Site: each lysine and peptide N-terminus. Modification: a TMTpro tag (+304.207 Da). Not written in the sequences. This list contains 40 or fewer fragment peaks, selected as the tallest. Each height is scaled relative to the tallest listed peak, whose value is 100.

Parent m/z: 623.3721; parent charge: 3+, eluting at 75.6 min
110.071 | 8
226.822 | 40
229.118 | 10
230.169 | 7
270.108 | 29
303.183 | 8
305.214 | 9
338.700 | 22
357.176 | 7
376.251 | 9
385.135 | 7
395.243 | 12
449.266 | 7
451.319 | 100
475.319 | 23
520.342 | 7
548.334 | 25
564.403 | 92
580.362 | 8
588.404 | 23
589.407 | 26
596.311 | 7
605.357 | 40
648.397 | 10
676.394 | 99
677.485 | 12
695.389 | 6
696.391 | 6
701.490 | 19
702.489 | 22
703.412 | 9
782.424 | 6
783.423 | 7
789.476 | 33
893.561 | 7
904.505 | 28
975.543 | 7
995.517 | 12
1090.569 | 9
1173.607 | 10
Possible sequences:
- SGVGAIDADTLLK - 99%
Modifications: only the fixed ones; Theoretical neutral mass: 1867.0912 Da; Bonds covered: 11 of 12; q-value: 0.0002; Source protein: Uncharacterized protein (Bd3291, Q6MI78); Location: 68-80; Protein's organism: Bdellovibrio bacteriovorus; Observed mass: 1867.094 Da
What each peak is: 229.118 is int. ID, 305.214 is cleaved tag, 357.176 is int. GAID, 449.266 is b2, 451.319 is y1, 520.342 is a3, 548.334 is b3, 564.403 is y2, 605.357 is b4, 648.397 is a5, 676.394 is b5, 677.485 is y3, 789.476 is b6, 893.561 is y5, 904.505 is b7, 975.543 is b8, 1090.569 is b9, 1173.607 is b10-H2O
Apparently also in the isolation window: AVLLPGDLSDEK, 3+, precursor 622.37. Ions: 475.319 is b2, 580.362 is y2, 588.404 is b3, 695.389 is y3, 701.490 is b4, 782.424 is y4

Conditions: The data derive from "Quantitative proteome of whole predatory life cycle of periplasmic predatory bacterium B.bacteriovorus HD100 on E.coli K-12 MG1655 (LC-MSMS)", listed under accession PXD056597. Sample source (organism): Bdellovibrio bacteriovorus HD100. Recorded for this sample: strain: HD100 and K-12 MG1655; material: cell pellet; genotype: wild type; medium: Ca/HEPES buffer. Cleavage enzyme: trypsin. For these measurements the instrument was Orbitrap Fusion Lumos.